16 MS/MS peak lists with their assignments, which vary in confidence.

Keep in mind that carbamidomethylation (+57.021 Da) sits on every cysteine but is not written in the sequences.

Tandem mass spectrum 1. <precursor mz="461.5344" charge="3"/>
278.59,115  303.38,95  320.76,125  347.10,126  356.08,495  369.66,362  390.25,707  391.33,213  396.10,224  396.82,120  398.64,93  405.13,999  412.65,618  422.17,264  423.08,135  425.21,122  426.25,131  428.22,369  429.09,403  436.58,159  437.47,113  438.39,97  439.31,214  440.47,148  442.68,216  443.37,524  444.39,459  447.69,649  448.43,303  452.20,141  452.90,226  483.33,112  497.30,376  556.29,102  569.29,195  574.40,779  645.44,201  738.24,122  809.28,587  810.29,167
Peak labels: 405.13 b7++; 574.40 y5+; 390.25 y3+; 412.65 b8-H3PO4++; 809.28 b7+; 356.08 b7-H3PO4++; 429.09 p-H3PO4+++; 497.30 b9++; 369.66 b6++; 448.43 b9-H3PO4++; 452.90 b8-H2O++; 391.33 y3+ isotope; 645.44 y6+; 569.29 b5-H3PO4+; 810.29 b7+ isotope; 320.76 b6-H3PO4++; 738.24 b6+; 303.38 y2+
Proposed peptide: S(+79.97)M(+15.99)SHQAAIASQR - 60%; else SM(+15.99)S(+79.97)HQAAIASQR - 35%
Too few site-determining ions to place the modification firmly.

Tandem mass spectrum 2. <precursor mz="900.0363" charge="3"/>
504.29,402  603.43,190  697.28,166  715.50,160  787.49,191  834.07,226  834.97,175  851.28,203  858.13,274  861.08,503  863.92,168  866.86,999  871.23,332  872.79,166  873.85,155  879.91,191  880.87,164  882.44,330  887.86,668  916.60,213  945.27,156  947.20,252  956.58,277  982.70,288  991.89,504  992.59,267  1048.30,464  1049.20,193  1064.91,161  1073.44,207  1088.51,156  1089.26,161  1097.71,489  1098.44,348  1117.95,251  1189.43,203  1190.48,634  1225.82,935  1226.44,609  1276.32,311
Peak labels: 1225.82 b23++; 1190.48 b22++; 991.89 b18++; 1097.71 b20++; 1048.30 b19++; 504.29 y5+; 1276.32 y24++ or b24++; 956.58 b17++; 992.59 y19++; 916.60 y9+; 787.49 y8+; 603.43 y6+; 863.92 y17++; 697.28 b6-H2O+
Proposed peptide: M(+15.99)SDS(+79.97)PTPCSGSSFEDTEALVNAATK - 60%; else M(+15.99)S(+79.97)DSPTPCSGSSFEDTEALVNAATK - 15%; else M(+15.99)SDSPT(+79.97)PCSGSSFEDTEALVNAATK - 15%
Too few site-determining ions to place the modification firmly.

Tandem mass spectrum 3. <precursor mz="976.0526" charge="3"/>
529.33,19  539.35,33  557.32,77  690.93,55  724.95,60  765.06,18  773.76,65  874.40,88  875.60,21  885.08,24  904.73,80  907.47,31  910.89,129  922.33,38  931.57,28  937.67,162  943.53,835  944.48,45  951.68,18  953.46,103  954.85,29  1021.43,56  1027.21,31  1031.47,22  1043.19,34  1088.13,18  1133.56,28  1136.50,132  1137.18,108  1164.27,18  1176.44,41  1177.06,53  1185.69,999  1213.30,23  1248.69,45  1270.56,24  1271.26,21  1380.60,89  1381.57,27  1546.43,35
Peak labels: 943.53 p-H3PO4+++; 1136.50 y10+; 953.46 b17++; 1380.60 y12+; 874.40 y8+; 724.95 b14-H3PO4++; 1021.43 y9+; 690.93 y12++; 1248.69 y23-H3PO4++; 1546.43 b14+; 1043.19 y18++; 1381.57 y12+ isotope; 1213.30 y22-H3PO4++; 875.60 y8+ isotope
Proposed peptide: M(+15.99)GQAGS(+79.97)TIS(+79.97)NSHAQPFDFPDDSQNAK - 30%; else M(+15.99)GQAGS(+79.97)TISNS(+79.97)HAQPFDFPDDSQNAK - 20%; else M(+15.99)GQAGS(+79.97)T(+79.97)ISNSHAQPFDFPDDSQNAK - 15%; else M(+15.99)GQAGSTIS(+79.97)NS(+79.97)HAQPFDFPDDSQNAK - 10%
Too few site-determining ions to place the modification firmly.

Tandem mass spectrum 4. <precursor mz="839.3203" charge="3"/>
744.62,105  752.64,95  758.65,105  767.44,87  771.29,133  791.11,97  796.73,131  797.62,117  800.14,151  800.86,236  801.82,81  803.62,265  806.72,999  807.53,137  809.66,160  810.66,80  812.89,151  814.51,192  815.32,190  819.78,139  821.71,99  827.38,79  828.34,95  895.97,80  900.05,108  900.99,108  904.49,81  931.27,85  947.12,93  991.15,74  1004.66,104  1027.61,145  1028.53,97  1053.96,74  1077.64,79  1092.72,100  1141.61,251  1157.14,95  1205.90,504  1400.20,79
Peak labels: 806.72 p-H3PO4+++; 1205.90 b19++; 803.62 b6+; 1141.61 b18++; 1027.61 b8-H2O+; 1092.72 b18-H3PO4++; 1028.53 b8-H2O+ isotope; 1157.14 b19-H3PO4++; 752.64 b12++; 1400.20 y11+
Proposed peptide: KFVEWLQNAEEES(+79.97)ES(+79.97)EGEES - 90%

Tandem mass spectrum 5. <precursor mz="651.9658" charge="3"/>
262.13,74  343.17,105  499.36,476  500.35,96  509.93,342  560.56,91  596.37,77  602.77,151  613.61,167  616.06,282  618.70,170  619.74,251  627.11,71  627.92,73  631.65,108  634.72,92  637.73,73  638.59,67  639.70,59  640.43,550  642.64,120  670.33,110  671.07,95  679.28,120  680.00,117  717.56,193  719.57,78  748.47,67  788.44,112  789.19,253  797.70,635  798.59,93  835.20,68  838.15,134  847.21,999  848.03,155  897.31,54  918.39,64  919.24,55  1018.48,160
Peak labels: 847.21 y15++; 797.70 y14++; 499.36 y5+; 509.93 y9++; 619.74 p-H3PO4+++; 717.56 y13++; 1018.48 y9+; 679.28 b12-H3PO4++; 788.44 y14-H2O++; 343.17 b3-H2O+; 500.35 y5+ isotope; 560.56 y10++; 262.13 b2+; 637.73 b11++; 835.20 b7+; 748.47 y14-H3PO4++; 918.39 b8-H2O+; 897.31 y16++
Proposed peptide: CTVCNEATPIKT(+79.97)PPTGK - 98%

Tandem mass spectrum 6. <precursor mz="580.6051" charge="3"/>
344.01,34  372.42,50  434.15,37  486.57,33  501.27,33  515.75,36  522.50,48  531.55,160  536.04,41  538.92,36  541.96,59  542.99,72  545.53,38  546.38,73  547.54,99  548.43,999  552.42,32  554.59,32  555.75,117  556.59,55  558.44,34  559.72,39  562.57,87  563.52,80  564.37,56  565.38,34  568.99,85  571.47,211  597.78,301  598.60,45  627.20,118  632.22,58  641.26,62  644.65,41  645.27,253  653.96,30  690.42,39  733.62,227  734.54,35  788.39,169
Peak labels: 597.78 y11++ or b11++; 645.27 b6+ or y12-H2O++; 547.54 b10++
Proposed peptide: STPFIVPSS(+79.97)PTEQGGR - 65%; else STPFIVPS(+79.97)SPTEQGGR - 25%
Too few site-determining ions to place the modification firmly.

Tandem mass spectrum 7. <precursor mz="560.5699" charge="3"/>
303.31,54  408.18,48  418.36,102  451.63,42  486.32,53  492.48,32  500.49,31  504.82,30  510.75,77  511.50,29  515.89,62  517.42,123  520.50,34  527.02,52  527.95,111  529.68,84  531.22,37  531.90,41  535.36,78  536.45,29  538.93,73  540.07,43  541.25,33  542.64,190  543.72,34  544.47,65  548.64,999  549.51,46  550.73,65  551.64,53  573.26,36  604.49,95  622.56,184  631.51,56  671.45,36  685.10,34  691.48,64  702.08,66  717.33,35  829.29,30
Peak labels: 517.42 y4+; 527.95 p-H3PO4+++; 418.36 y3+; 604.49 y5+; 691.48 y6+; 303.31 y2+; 685.10 y13++
Proposed peptide: S(+79.97)GSGM(+15.99)SVISSSSVDQR - 30%; else SGS(+79.97)GM(+15.99)SVISSSSVDQR - 20%; else SGSGM(+15.99)S(+79.97)VISSSSVDQR - 20%; else SGSGM(+15.99)SVIS(+79.97)SSSVDQR - 20%
Too few site-determining ions to place the modification firmly.

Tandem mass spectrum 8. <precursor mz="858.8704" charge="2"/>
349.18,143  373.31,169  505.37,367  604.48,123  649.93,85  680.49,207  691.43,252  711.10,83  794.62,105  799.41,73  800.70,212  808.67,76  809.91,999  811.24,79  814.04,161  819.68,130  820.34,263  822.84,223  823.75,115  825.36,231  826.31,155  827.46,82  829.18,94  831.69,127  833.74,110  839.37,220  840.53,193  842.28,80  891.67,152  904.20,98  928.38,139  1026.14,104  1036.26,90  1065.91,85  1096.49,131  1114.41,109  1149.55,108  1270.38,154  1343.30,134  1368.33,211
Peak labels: 809.91 p-H3PO4++; 505.37 y5+; 820.34 y8+; 691.43 y7+; 891.67 y9+; 349.18 y3+; 928.38 b9-H3PO4+; 604.48 y6+; 1114.41 b11-H3PO4+; 1149.55 y11+; 799.41 b8-H3PO4+
Proposed peptide: T(+79.97)LSGEEEAESVGVSSR - 45%; else TLS(+79.97)GEEEAESVGVSSR - 45%
Too few site-determining ions to place the modification firmly.

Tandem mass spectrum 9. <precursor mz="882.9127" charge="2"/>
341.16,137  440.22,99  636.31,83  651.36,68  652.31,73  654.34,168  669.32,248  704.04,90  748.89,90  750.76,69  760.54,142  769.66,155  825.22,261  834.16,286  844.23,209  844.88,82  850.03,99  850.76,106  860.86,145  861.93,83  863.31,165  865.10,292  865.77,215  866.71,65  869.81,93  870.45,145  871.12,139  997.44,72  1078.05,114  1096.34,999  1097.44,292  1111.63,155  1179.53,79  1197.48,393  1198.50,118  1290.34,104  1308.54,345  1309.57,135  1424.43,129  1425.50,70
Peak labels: 1096.34 y9+; 1197.48 y10+; 1308.54 y11-NH3+; 1097.44 y9+ isotope; 834.16 p-H3PO4++; 669.32 b6+; 654.34 y5+; 769.66 y13++; 1111.63 b10+; 870.45 y7+; 341.16 b3+; 1309.57 y11-NH3+ isotope; 1424.43 y12+; 440.22 b4+; 636.31 y5-H2O+; 1179.53 y10-H2O+; 652.31 b6-NH3+; 1425.50 y12+ isotope; 651.36 b6-H2O+
Proposed peptide: NILVQTPESESPQS(+79.97)R - 70%; else NILVQTPESES(+79.97)PQSR - 30%
Too few site-determining ions to place the modification firmly.

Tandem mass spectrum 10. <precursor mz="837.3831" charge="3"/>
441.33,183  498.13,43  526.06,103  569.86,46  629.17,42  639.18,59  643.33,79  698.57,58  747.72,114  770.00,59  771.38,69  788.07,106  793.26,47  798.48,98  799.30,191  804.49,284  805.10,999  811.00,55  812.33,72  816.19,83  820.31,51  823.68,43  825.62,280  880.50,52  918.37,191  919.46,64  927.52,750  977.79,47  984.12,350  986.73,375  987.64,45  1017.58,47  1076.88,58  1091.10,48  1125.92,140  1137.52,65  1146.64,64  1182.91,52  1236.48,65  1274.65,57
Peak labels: 805.10 p-H3PO4+++; 986.73 y18++; 918.37 y8+; 1125.92 b20++; 747.72 b13++ or b14-H3PO4++; 788.07 b14-H2O++; 816.19 y15++; 643.33 y6+; 771.38 y7+; 1236.48 b11+; 1137.52 b10+; 919.46 y8+ isotope; 1146.64 y10+; 698.57 b13-H3PO4++; 1076.88 b20-H3PO4++; 1274.65 y11+; 880.50 b7+; 1017.58 y9+; 569.86 b11-H3PO4++
Proposed peptide: RSQS(+79.97)PEDLSGVQEVFQTSGHNK - 75%; else RS(+79.97)QSPEDLSGVQEVFQTSGHNK - 20%
Too few site-determining ions to place the modification firmly.

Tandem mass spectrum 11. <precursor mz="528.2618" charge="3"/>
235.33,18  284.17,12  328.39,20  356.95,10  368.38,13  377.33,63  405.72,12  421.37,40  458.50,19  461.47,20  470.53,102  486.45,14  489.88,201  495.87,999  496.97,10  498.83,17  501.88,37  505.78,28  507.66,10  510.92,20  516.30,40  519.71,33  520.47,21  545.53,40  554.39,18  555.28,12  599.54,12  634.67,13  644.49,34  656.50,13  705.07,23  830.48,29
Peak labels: 495.87 p-H3PO4+++; 470.53 b8++ or b13+++; 377.33 b6++; 421.37 b8-H3PO4++; 545.53 y5+; 644.49 y6+; 519.71 b9++; 830.48 y8+; 461.47 b8-H2O++; 510.92 b9-H2O++; 328.39 b6-H3PO4++
Proposed peptide: RSRS(+79.97)GEGEVSGLLR - 50%; else RS(+79.97)RSGEGEVSGLLR - 50%
Too few site-determining ions to place the modification firmly.

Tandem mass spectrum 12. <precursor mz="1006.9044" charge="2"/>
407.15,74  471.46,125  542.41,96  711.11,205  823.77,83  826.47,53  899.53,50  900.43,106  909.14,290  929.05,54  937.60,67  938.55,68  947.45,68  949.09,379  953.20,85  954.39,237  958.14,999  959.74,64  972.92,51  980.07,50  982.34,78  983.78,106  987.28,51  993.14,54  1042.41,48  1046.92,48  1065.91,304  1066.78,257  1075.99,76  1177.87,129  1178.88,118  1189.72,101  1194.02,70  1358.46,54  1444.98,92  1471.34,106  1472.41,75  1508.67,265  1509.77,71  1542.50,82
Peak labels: 958.14 p-H3PO4++; 1508.67 y13+; 471.46 y4+; 1471.34 b12+; 542.41 y5+; 1542.50 b13+; 982.34 b8-NH3+; 1472.41 b12+ isotope; 407.15 b4-H3PO4+; 1509.77 y13+ isotope; 938.55 y16++; 1358.46 b11+; 899.53 y8+
Proposed peptide: HS(+79.97)SLPTES(+79.97)DEDIAPAQR - 40%; else HSS(+79.97)LPTES(+79.97)DEDIAPAQR - 30%; else HS(+79.97)SLPT(+79.97)ESDEDIAPAQR - 5%; else HSS(+79.97)LPT(+79.97)ESDEDIAPAQR - 5%
Too few site-determining ions to place the modification firmly.

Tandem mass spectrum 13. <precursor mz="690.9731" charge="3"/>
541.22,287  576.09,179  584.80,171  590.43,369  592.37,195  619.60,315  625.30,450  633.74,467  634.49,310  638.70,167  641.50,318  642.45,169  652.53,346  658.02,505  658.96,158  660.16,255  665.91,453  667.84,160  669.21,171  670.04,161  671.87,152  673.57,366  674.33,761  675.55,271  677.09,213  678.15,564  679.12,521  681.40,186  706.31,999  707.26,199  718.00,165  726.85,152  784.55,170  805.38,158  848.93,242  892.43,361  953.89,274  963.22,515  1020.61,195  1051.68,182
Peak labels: 706.31 y6+; 678.15 b13-H3PO4++; 963.22 b17++ or y9+; 633.74 b11++; 590.43 b10++; 892.43 y8+; 541.22 b10-H3PO4++; 848.93 b15++; 707.26 y6+ isotope; 592.37 y11++; 1020.61 y10+; 584.80 b11-H3PO4++; 784.55 b14++; 718.00 b13-H2O++; 805.38 y7+; 726.85 b13++
Proposed peptide: S(+79.97)QRYSSVYGASVSDEDLK - 35%; else SQRYS(+79.97)SVYGASVSDEDLK - 30%; else SQRYSS(+79.97)VYGASVSDEDLK - 30%
Too few site-determining ions to place the modification firmly.

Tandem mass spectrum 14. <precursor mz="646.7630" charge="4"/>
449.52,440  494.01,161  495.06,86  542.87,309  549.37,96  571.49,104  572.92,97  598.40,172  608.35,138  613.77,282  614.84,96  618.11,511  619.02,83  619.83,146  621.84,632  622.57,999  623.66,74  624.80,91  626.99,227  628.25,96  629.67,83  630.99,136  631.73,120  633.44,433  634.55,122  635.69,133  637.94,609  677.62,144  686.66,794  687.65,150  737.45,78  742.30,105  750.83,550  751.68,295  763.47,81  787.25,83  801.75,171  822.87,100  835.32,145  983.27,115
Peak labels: 622.57 p-H3PO4++++; 686.66 y10++; 750.83 y11++; 449.52 y6++; 542.87 b9++; 598.40 b10-H2O++ or b5-H3PO4+; 801.75 y12++; 494.01 b9-H3PO4++; 835.32 b14-H2O++; 983.27 b8+; 571.49 y8++; 787.25 b13++; 737.45 b13-H3PO4++
Proposed peptide: FHDS(+79.97)EGDDTEETEDYRQFRK - 90%

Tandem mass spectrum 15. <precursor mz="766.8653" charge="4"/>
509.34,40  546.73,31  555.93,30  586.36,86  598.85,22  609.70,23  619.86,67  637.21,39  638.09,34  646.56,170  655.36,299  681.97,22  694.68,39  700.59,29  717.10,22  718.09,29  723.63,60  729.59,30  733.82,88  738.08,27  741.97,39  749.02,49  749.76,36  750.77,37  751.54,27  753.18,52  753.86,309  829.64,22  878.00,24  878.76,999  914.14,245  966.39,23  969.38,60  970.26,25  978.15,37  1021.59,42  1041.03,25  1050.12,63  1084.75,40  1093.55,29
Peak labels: 878.76 y17++; 655.36 b13++; 914.14 y18++; 646.56 y19-H2O+++ or b13-H2O++; 586.36 y17+++; 1050.12 y21++; 1021.59 y20++; 509.34 y5+; 978.15 y19++; 966.39 b9+
Proposed peptide: EHANIDAQSGSQAPNPSTTISPGKS(+79.97)PPPAK - 65%; else EHANIDAQSGSQAPNPSTTIS(+79.97)PGKSPPPAK - 15%
Too few site-determining ions to place the modification firmly.

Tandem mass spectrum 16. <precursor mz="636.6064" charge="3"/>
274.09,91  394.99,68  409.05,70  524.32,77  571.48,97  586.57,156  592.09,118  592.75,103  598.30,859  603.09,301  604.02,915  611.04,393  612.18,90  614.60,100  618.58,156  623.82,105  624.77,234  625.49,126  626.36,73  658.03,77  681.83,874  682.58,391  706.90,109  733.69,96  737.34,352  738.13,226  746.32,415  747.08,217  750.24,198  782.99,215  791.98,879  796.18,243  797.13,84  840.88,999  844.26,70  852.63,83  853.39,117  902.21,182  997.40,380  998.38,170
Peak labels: 840.88 y14++; 604.02 p-H3PO4+++; 791.98 y14-H3PO4++; 750.24 y13++; 706.90 y12++; 614.60 y11-H3PO4++; 658.03 y12-H3PO4++; 409.05 b3+
Proposed peptide: NLT(+79.97)SSSLNDIS(+79.97)DKPEK - 25%; else NLTS(+79.97)S(+79.97)SLNDISDKPEK - 10%; else NLTS(+79.97)SS(+79.97)LNDISDKPEK - 10%; else NLTSS(+79.97)SLNDIS(+79.97)DKPEK - 10%
Too few site-determining ions to place the modification firmly.

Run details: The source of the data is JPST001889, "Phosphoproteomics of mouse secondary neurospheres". In terms of species, the sample is from Mus musculus. The study asks whether chitinase-like protein 3 (CHIL3), secreted by endothelial colony-forming cells, acts as a niche factor for neural stem cells. Mouse secondary neurospheres were cultured with recombinant CHIL3 or with control medium plus FGF-2 and EGF for 3 or 7 days, and their phosphoproteomes were compared by label-free nanoLC-MS/MS. Proteins extracted from secondary neurospheres, digested, phosphopeptides enriched by HAMMOC (hydroxy acid-modified metal oxide chromatography), label-free nanoLC-MS/MS on LTQ Orbitrap, Mascot search, phosphopeptide peak areas clustered. The protein sample was treated with trypsin for digestion. For these measurements the instrument was LTQ Orbitrap. Fragments were measured at unit resolution, so match them within 0.5 m/z.